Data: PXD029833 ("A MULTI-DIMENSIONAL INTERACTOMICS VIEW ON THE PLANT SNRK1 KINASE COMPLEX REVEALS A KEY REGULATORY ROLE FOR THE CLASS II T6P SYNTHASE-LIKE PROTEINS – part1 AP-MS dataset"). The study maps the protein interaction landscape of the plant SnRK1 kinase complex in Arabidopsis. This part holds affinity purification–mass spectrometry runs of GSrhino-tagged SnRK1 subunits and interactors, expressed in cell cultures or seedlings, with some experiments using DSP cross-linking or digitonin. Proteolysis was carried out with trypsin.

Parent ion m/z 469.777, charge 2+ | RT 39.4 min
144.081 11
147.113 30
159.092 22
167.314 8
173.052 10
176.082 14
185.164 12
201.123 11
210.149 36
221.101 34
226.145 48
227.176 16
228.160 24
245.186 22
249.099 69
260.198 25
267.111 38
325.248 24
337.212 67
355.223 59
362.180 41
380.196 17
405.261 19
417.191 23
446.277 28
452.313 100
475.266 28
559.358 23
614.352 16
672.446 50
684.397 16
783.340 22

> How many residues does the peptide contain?
A total of 7 residues.

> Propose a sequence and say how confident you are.
EHLLWLK
Reliability: almost certain
Runners-up: none found

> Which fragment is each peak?
y1 (147.113), Imm-W (159.092), int(LL) (227.176), b2-H2O (249.099), y2 (260.198), b2 (267.111), b3-H2O (362.180), b3 (380.196), y6^2 (405.261), y3 (446.277), b4-H2O (475.266), y4 (559.358), y5 (672.446)

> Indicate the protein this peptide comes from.
AT5g05990/K18J17_19 (At5g05990, Q9FI87), residues 245 to 251; the same sequence is also encoded elsewhere (other genes: 1).

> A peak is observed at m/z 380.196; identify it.
The peak at m/z 380.196 belongs to b3, i.e. the first 3 residues (EHL), charge 1+.

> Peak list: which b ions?
b2 and b3.